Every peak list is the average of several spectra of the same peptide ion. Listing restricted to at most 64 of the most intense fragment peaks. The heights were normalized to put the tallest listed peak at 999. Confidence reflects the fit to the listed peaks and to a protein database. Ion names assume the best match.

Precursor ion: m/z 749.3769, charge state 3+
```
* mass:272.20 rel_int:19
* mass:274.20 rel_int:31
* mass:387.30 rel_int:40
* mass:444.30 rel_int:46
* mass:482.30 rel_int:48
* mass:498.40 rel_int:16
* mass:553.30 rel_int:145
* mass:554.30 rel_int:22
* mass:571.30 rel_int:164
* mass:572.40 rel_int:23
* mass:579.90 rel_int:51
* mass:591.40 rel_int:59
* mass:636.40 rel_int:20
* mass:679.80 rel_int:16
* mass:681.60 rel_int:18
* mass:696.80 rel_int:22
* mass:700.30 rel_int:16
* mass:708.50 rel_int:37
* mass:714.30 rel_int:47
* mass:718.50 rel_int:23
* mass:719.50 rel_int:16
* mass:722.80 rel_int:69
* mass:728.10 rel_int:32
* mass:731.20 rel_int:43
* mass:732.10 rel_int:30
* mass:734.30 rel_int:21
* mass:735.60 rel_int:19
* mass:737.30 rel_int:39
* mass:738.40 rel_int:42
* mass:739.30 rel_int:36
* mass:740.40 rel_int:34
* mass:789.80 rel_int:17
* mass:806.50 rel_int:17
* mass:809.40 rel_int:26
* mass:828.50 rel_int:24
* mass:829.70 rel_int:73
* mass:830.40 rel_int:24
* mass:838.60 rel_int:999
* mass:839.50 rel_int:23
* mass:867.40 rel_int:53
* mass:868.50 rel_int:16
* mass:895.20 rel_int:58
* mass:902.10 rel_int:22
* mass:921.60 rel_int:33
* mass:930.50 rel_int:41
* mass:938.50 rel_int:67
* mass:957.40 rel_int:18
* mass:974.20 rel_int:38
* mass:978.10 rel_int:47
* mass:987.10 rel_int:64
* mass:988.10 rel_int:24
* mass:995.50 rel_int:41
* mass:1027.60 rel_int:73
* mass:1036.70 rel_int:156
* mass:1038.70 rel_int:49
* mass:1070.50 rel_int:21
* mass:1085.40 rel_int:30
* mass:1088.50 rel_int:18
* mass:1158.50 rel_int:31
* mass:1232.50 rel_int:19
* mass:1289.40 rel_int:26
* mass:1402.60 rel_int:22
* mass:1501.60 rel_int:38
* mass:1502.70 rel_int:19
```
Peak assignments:
ion	m/z
a3+	272.20
y2+	274.20
y3+	387.30
y4+	444.30
b6-H2O+	553.30
b6-H2O+ M+1	554.30
b6+	571.30
b6+ M+1	572.40
y9++	579.90
y5+	591.40
y10++	636.40
y12++	708.50
y6+	738.40
b15++	828.50
y14++	838.60
y7+	867.40
y7+ M+1	868.50
y15++	895.20
b16++	902.10
y16++	938.50
y17++	974.20
b18-H2O++	978.10
b18++	987.10
y8+	995.50
b19-H2O++	1027.60
b19++	1036.70
y18++	1038.70
b11+	1088.50
y9+	1158.50
Best match: VAEASIPYGSLYQEM[Oxidation]FGLVR
Confidence: very high, 99%
Also possible: none in contention
PTMs: oxidation on M15 | Chemical formula: C102H156N24O31S | Monoisotopic mass: 2245.1089 Da | Backbone bonds with an ion: 16 of 19 | Source protein: Pyruvate kinase (pyk1, Q10208) | Protein's organism: Schizosaccharomyces pombe

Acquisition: Sample origin: Schizosaccharomyces pombe. Peptide fragmentation: CID. Fragment masses are of low resolution, good to about 0.5 m/z.